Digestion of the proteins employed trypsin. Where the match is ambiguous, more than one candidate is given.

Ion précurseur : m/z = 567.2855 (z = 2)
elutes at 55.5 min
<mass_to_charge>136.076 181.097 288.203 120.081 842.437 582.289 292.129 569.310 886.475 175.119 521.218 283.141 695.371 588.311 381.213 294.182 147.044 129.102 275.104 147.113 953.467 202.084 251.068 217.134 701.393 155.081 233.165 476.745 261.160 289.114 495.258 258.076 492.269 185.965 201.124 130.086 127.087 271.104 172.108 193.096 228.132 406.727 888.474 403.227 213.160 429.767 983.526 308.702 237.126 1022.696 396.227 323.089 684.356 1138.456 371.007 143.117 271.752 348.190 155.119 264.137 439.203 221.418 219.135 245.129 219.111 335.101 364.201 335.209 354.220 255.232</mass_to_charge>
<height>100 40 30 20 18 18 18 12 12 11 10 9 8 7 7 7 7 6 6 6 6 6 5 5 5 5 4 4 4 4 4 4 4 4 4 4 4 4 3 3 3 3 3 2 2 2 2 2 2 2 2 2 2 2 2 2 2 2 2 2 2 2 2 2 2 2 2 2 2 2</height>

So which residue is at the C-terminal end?
Residue: lysine (K).

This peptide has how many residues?
9 residues in total.

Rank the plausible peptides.
YQFISNSFK
ID confidence: very high

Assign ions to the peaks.
* 120.08 = imm(F)
* 129.10 = y1-18
* 130.09 = y1-17
* 136.08 = imm(Y)
* 147.11 = y1
* 201.12 = int(IS)
* 202.08 = int(SN)
* 233.17 = int(FI-28)
* 261.16 = int(FI)
* 264.14 = a2
* 271.10 = int(SNS-18)
* 275.10 = b2-17
* 289.11 = int(SNS)
* 292.13 = b2
* 294.18 = y2
* 348.19 = y6^2
* 381.21 = y3
* 439.20 = b3
* 476.75 = y8-18^2
* 495.26 = y4
* 582.29 = y5
* 695.37 = y6
* 842.44 = y7
* 953.47 = y8-17
Looks chimeric with: FPGQLNADLR, charge 2, m/z 565.80; its peaks: y1 175.12, b2 245.13, y2 288.20, y3 403.23, y5 588.31, y6 701.39, y8 886.48, y9 983.53